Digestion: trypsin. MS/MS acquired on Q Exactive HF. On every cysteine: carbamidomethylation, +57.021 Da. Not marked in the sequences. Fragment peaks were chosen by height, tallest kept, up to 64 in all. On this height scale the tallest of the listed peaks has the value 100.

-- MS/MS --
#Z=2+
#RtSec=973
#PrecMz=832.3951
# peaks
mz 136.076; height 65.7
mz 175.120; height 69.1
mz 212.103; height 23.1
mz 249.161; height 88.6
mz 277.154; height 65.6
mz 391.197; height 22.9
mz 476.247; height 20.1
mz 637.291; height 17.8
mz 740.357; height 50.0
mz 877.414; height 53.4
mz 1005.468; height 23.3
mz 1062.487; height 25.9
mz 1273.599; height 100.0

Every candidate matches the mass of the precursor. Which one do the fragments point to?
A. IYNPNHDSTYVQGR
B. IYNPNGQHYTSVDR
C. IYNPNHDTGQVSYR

Answer: B

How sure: secure
Marked peaks: Imm-Y 136.076, y1 175.120, int(NP) 212.103, a2 249.161, b2 277.154, b3 391.197, y4 476.247, y11++ 637.291, y6 740.357, y7 877.414, y8 1005.468, y9 1062.487, y11 1273.599